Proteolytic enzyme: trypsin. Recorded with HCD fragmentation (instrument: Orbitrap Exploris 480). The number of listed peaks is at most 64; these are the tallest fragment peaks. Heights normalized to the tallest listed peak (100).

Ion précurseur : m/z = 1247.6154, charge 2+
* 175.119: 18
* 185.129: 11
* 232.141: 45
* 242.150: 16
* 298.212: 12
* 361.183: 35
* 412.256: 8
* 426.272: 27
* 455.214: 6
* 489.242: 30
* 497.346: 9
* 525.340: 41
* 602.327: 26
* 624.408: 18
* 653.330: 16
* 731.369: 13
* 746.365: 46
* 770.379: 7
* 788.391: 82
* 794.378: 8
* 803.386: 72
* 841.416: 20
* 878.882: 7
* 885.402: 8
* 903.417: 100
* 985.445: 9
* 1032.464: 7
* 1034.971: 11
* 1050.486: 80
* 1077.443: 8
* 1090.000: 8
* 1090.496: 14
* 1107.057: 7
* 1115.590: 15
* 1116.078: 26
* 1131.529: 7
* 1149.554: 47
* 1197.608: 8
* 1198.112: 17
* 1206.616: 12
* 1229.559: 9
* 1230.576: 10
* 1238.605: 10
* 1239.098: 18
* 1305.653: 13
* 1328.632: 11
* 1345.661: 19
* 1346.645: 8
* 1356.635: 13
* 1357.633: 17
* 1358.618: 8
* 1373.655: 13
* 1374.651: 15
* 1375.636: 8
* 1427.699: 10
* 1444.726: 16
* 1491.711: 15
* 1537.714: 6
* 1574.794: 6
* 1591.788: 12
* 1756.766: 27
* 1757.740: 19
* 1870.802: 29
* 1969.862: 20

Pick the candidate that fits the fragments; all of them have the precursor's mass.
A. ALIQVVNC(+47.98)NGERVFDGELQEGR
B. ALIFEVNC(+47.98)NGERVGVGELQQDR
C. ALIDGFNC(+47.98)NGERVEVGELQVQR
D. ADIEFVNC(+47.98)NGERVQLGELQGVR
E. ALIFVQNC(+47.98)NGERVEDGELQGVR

Answer: A (ALIQVVNC(+47.98)NGERVFDGELQEGR).

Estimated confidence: 90%
Fragment assignments: y1 (175.119), b2 (185.129), y2 (232.141), internal-IQ (242.150), b3 (298.212), y3 (361.183), b4 (426.272), y4 (489.242), a5 (497.346), b5 (525.340), y5 (602.327), b6 (624.408), y11(2+) (653.330), y6 (731.369), y13(2+) (746.365), y7-18 (770.379), y7 (788.391), y14-18(2+) (794.378), y14(2+) (803.386), y15(2+) (878.882), y8-18 (885.402), y8 (903.417), y17(2+) (985.445), y18(2+) (1034.971), y9 (1050.486), y19-18(2+) (1090.000), y19-17(2+) (1090.496), y10 (1149.554), prec-18(2+) (1238.605), prec-17(2+) (1239.098), y11 (1305.653), b12-17 (1328.632), b12 (1345.661), b13-17 (1427.699), b13 (1444.726), y13 (1491.711), b14 (1591.788), y15 (1756.766), y16 (1870.802), y17 (1969.862)